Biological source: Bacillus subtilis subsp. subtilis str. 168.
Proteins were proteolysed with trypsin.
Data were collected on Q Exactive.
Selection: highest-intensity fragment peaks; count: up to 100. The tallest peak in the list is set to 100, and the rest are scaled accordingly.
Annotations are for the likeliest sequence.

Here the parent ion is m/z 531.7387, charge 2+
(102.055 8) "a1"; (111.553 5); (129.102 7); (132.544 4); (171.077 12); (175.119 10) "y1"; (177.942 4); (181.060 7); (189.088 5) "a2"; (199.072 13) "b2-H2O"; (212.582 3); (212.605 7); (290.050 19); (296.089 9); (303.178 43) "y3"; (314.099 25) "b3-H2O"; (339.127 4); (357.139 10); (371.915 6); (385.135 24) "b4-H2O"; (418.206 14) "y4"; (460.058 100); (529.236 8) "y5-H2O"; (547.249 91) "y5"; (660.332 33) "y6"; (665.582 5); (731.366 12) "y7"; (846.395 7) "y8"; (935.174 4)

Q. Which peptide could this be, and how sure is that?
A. ESDAIEDGAR (99%)

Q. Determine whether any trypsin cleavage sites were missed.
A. No missed cleavages.

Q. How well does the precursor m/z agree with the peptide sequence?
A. Compared with the calculated m/z (531.7385), the error amounts to +0.3 ppm.

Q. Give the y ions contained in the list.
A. y1, y3, y4, y5, y6, y7 and y8.

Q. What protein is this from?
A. Uncharacterized protein YwjG (ywjG, P06629), residues 20 to 29.